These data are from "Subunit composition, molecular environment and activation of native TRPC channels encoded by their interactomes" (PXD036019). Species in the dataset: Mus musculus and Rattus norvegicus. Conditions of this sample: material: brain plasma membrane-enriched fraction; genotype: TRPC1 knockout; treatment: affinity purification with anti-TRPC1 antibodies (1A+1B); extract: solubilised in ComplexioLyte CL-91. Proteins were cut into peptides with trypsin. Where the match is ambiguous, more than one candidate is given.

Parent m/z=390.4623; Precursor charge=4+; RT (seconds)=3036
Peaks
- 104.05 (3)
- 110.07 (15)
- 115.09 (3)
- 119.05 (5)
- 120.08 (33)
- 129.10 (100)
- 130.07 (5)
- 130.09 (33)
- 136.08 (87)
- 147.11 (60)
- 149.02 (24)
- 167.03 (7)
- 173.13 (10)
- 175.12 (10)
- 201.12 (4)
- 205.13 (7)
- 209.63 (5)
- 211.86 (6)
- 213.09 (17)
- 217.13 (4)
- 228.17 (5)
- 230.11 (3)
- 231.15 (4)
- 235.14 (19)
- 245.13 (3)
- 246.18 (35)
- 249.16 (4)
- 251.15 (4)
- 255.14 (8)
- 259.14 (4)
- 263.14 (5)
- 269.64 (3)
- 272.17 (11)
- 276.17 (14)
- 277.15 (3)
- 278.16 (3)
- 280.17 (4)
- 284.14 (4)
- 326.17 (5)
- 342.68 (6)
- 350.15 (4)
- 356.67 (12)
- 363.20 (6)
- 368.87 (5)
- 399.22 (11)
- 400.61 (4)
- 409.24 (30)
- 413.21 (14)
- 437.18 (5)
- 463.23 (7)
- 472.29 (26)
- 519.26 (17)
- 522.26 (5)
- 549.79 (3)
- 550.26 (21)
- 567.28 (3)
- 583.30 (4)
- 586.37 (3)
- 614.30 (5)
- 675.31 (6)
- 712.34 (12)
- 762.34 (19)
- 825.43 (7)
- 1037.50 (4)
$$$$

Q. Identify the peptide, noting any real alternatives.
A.
1. FKSPDHLPDLYVK - 0.99

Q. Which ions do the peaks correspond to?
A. [(147.11, "y(1)"), (246.18, "y(2)"), (409.24, "y(3)"), (205.13, "y(3)²⁺"), (276.17, "b(2)"), (363.20, "b(3)"), (712.34, "b(6)"), (356.67, "b(6)²⁺"), (825.43, "b(7)"), (413.21, "b(7)²⁺"), (1037.50, "b(9)"), (519.26, "b(9)²⁺"), (129.10, "y(1)-H2O"), (130.09, "y(1)-NH3"), (228.17, "y(2)-H2O"), (259.14, "b(2)-NH3"), (567.28, "b(10)-NH3²⁺"), (213.09, "internal-PD"), (235.14, "internal-YV-CO"), (249.16, "internal-LY-CO"), (251.15, "internal-HL"), (263.14, "internal-YV"), (277.15, "internal-LY"), (326.17, "internal-LPD"), (350.15, "internal-PDH"), (437.18, "internal-SPDH"), (463.23, "internal-PDHL"), (675.31, "internal-PDHLPD"), (110.07, "imm(H)"), (120.08, "imm(F)"), (136.08, "imm(Y)")]

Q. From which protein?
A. Protein piccolo (Pclo, Q9QYX7, Mus musculus), residues 4966 to 4978 (other genes whose proteins hold it: 1).